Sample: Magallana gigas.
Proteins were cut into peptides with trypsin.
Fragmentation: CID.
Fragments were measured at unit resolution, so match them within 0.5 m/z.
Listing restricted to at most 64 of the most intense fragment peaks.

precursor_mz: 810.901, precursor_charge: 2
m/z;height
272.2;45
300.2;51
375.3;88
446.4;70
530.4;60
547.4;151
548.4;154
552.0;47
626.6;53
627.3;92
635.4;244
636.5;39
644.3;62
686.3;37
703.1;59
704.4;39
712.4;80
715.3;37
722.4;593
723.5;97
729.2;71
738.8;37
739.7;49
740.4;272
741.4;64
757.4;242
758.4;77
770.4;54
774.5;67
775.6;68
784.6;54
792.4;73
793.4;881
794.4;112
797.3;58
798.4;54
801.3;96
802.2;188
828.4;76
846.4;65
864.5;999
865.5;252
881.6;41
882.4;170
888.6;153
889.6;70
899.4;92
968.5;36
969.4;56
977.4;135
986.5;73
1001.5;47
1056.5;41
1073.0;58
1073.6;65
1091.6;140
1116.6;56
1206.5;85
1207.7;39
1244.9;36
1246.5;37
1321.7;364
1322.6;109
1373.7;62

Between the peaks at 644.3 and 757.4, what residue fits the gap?
Gap of 113.1 observed, consistent with residue mass 113.1 for leucine or isoleucine (L/I).

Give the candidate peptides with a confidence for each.
WLDDNIAASSGGSSLK - very high, 99%

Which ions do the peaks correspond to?
  272.2 a2
  300.2 b2
  548.4 y6
  627.3 b5-17
  635.4 y7
  636.5 y7 M+1
  644.3 b5
  704.4 y8-18
  722.4 y8
  723.5 y8 M+1
  740.4 b6-17
  741.4 b6-17 M+1
  757.4 b6
  758.4 b6 M+1
  793.4 y9
  794.4 y9 M+1
  802.2 p-18^2
  828.4 b7
  846.4 y10-18
  864.5 y10
  865.5 y10 M+1
  882.4 b8-17
  899.4 b8
  968.5 b9-18
  969.4 b9-17
  977.4 y11
  986.5 b9
  1056.5 b10-17
  1091.6 y12
  1206.5 y13
  1207.7 y13 M+1
  1321.7 y14
  1322.6 y14 M+1

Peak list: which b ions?
b2, b5, b6, b7, b8 and b9.

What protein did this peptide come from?
Aminopeptidase N (A0A8W8MFB7), residues 1894 to 1909; number of other genes with the same peptide: 1.